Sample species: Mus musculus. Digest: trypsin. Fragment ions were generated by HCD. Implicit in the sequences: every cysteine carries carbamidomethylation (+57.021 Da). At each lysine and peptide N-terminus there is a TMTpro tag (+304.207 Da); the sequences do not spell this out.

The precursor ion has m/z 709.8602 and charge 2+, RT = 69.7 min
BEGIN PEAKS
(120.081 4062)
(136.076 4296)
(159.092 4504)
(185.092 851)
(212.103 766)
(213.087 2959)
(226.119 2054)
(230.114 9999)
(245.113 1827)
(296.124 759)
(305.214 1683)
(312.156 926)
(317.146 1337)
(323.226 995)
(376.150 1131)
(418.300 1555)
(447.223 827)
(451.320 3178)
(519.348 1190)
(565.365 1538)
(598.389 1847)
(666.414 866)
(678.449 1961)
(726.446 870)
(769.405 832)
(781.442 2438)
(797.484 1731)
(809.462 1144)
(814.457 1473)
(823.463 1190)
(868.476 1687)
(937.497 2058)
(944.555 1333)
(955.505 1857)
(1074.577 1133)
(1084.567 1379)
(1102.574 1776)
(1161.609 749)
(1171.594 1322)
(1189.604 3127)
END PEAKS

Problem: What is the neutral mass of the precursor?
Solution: It is 1417.706 Da, since (m/z − 1.00728) × 2 gives that value.

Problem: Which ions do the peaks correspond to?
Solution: {"230.11": "y2", "317.15": "y3", "418.30": "b1", "519.35": "b2", "666.41": "b3", "781.44": "b4", "868.48": "b5", "955.51": "b6", "1102.57": "b7", "1189.60": "b8", "212.10": "y2-18", "213.09": "y2-17", "937.50": "b6-18", "1084.57": "b7-18", "1171.59": "b8-18", "1074.58": "a7", "1161.61": "a8", "185.09": "int SP", "120.08": "Imm-F", "305.21": "cleaved tag"}

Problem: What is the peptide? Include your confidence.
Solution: LTFDSSFSPN [0.99]